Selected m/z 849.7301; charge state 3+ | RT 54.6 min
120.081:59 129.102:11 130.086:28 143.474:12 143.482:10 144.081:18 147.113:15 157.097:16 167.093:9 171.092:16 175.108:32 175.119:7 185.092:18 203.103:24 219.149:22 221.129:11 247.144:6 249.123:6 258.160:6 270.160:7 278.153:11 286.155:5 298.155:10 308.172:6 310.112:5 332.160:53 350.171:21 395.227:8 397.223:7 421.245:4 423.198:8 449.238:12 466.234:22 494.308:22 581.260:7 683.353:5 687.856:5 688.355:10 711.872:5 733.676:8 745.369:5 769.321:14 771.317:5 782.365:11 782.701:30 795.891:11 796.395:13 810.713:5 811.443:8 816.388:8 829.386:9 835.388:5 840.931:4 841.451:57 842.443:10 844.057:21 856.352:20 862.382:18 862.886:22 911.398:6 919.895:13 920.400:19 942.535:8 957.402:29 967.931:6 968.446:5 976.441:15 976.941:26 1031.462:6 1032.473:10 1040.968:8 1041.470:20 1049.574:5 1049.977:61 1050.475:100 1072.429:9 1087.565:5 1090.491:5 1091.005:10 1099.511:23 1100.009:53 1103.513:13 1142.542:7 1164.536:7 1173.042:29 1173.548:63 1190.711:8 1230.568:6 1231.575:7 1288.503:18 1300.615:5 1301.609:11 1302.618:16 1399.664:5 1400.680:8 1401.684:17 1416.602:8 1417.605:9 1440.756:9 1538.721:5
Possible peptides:
- TTFVFLDH(cam)LKDTDTSGMDSTMK (65%)
- TTFVFLDHLK(cam)DTDTSGMDSTMK (10%)
The peaks do not settle the modification site.
Neutral mass: 2546.168 Da
Peak labels, assuming the first: 147.113 = y1, 278.153 = y2, 466.234 = y4, 581.260 = y5, 769.321 = y7, 856.352 = y8, 957.402 = y9, 1072.429 = y10, 1288.503 = y12, 1416.602 = y13, 862.382 = y15++, 919.895 = y16++, 976.441 = y17++, 1049.977 = y18++, 1099.511 = y19++, 1173.042 = y20++, 782.365 = y20+++, 203.103 = b2, 350.171 = b3, 449.238 = b4, 687.856 = b11++, 795.891 = b13++, 1041.470 = b18++, 129.102 = y1-H2O, 130.086 = y1-NH3, 967.931 = y17-NH3++, 1040.968 = y18-H2O++, 1091.005 = y19-NH3++, 1164.536 = y20-NH3++, 185.092 = b2-H2O, 332.160 = b3-H2O, 1032.473 = b18-H2O++, 175.108 = a2, 421.245 = a4, 844.057 = precursor-NH3+++, 219.149 = internal FV-CO, 221.129 = internal TF-CO, 247.144 = internal FV, 249.123 = internal TF, 308.172 = internal H(cam)L, 310.112 = internal DH(cam), 423.198 = internal LDH(cam), 120.081 = immonium F, 796.395 = b13++ isotope, 862.886 = y15++ isotope, 920.400 = y16++ isotope, 976.941 = y17++ isotope, 1050.475 = y18++ isotope, 1100.009 = y19++ isotope, 1173.548 = y20++ isotope, 1417.605 = y13 isotope

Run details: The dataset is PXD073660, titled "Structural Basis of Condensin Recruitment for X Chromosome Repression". Sample from Caenorhabditis elegans. Conditions of this sample: treatment: BS3 cross-linking; dose: 0.5 mM BS3; extract: in-gel trypsin digest of cross-linked bands. The protease here was trypsin. Run on Orbitrap Ascend.